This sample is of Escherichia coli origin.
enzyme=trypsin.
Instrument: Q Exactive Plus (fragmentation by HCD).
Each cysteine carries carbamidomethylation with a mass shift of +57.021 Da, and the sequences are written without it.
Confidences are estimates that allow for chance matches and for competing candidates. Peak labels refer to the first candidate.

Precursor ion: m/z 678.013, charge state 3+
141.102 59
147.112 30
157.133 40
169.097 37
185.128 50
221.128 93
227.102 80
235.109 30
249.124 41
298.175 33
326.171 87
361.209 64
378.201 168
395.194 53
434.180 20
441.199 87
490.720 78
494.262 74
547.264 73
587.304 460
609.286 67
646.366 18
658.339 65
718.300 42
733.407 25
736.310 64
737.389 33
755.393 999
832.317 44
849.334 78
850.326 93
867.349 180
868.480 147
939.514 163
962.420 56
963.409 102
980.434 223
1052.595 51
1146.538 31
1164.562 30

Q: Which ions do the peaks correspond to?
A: 141.102 [internal-PA-CO]; 147.112 [y1]; 157.133 [internal-IA-CO]; 169.097 [internal-PA]; 185.128 [internal-IA]; 221.128 [a2]; 227.102 [internal-PE]; 249.124 [b2]; 326.171 [internal-PEV]; 361.209 [y3]; 378.201 [y7^2]; 395.194 [internal-PAPE]; 441.199 [internal-PEVD]; 494.262 [internal-PAPEV]; 587.304 [y5]; 609.286 [internal-PAPEVD]; 658.339 [y6]; 718.300 [b7-H2O]; 736.310 [b7]; 737.389 [y7-H2O]; 755.393 [y7]; 849.334 [b8-H2O]; 850.326 [b8-NH3]; 867.349 [b8]; 868.480 [y8]; 939.514 [y9]; 962.420 [b9-H2O]; 963.409 [b9-NH3]; 980.434 [b9]; 1052.595 [y10]; 1146.538 [b11-H2O]; 1164.562 [b11]

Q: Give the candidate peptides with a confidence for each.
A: {"TFNCGVGMIIALPAPEVDK": "99%"}

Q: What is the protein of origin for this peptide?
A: Phosphoribosylformylglycinamidine cyclo-ligase (purM, Q8XAC5), residues 297 to 315.

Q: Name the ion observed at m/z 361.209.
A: m/z 361.209, ion y3, the last 3 residues (VDK), charge 1+.

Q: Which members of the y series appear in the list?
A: y1, y3, y5, y6, y7, y8, y9 and y10.